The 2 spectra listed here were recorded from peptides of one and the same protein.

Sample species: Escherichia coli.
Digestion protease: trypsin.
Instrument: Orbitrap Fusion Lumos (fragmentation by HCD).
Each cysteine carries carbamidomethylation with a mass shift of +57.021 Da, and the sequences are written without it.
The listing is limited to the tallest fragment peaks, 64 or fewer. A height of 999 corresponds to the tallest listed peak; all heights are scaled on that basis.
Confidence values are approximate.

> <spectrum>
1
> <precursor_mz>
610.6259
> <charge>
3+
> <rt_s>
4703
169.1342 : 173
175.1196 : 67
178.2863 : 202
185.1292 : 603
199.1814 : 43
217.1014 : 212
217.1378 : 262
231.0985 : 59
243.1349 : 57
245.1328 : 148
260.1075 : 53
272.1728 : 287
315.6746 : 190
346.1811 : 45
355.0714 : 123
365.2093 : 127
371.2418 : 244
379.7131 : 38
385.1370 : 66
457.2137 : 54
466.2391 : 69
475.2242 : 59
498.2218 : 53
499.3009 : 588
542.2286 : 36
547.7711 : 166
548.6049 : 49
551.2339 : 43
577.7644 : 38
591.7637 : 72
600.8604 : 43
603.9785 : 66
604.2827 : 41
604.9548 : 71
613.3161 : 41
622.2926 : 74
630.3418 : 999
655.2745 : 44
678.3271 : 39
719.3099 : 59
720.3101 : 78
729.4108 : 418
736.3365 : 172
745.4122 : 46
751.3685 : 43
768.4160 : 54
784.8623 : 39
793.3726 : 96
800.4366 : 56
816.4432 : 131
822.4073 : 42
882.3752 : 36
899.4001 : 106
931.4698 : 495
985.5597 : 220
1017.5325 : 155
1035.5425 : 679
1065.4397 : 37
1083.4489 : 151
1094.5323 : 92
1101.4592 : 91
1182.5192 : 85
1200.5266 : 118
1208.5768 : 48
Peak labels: 175.1196 [y1 +R] | 272.1728 [y2 +P] | 371.2418 [y3 +V] | 499.3009 [y4 +Q] | 630.3418 [y5 +M] | 315.6746 [y5^2] | 729.4108 [y6 +V] | 365.2093 [y6^2] | 816.4432 [y7 +S] | 931.4698 [y8 +N[+0.9840]] | 466.2391 [y8^2] | 1094.5323 [y9 +Y] | 547.7711 [y9^2] | 1208.5768 [y10 +N] | 678.3271 [y11^2 +F] | 793.3726 [y13^2 +TE] | 245.1328 [b2 +LM] | 346.1811 [b3 +T] | 475.2242 [b4 +E] | 622.2926 [b5 +F] | 736.3365 [b6 +N] | 899.4001 [b7 +Y] | 1101.4592 [b9 +N[+0.9840]S] | 1200.5266 [b10 +V] | 613.3161 [y5-NH3] | 784.8623 [y13-NH3^2] | 457.2137 [b4-H2O] | 604.2827 [b5-H2O] | 719.3099 [b6-NH3] | 882.3752 [b7-NH3] | 1083.4489 [b9-H2O] | 1182.5192 [b10-H2O] | 217.1378 [a2] | 604.9548 [p-NH3^3] | 231.0985 [TE internal] | 260.1075 [MQ internal]
Sequence: LMTEFNYN[+0.9840]SVMQVPR
Assignment confidence: confident, 99%
Runners-up: -

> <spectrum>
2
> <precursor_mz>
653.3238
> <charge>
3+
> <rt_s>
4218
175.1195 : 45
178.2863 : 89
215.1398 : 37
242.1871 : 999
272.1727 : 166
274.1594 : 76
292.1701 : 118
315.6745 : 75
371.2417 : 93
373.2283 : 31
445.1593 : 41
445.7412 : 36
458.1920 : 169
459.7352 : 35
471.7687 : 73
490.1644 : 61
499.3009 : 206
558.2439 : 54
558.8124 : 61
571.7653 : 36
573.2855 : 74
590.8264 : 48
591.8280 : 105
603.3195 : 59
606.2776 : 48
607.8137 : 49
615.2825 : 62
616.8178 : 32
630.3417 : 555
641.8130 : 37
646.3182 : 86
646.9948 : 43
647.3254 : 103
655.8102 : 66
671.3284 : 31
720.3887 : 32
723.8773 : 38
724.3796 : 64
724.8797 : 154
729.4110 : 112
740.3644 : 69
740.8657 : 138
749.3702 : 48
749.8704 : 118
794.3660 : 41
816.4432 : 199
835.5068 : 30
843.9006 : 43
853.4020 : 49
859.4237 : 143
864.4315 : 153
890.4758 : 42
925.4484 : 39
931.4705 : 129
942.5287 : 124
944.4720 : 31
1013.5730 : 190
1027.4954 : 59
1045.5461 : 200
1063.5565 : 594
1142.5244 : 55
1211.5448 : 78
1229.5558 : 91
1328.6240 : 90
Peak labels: 175.1195 [y1 +R] | 272.1727 [y2 +P] | 371.2417 [y3 +V] | 499.3009 [y4 +Q] | 630.3417 [y5 +M] | 315.6745 [y5^2] | 729.4110 [y6 +V] | 816.4432 [y7 +S] | 931.4705 [y8 +N[+0.9840]] | 242.1871 [b2 +KL] | 373.2283 [b3 +M] | 603.3195 [b5 +TE] | 864.4315 [b7 +FN] | 1027.4954 [b8 +Y] | 1142.5244 [b9 +N[+0.9840]] | 571.7653 [b9^2] | 1229.5558 [b10 +S] | 615.2825 [b10^2] | 1328.6240 [b11 +V] | 794.3660 [b13^2 +MQ] | 843.9006 [b14^2 +V] | 1211.5448 [b10-H2O] | 606.2776 [b10-H2O^2] | 655.8102 [b11-H2O^2] | 647.3254 [p-H2O^3]
Sequence: KLMTEFNYN[+0.9840]SVMQVPR
Assignment confidence: confident, 99%
Runners-up: -

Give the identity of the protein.
Large ribosomal subunit protein uL5 (rplE, P62401).

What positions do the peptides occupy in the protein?
KLMTEFNYNSVMQVPR (15-30), LMTEFNYNSVMQVPR (16-30).

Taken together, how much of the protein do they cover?
Sequence coverage is 9% (16 of 179 residues).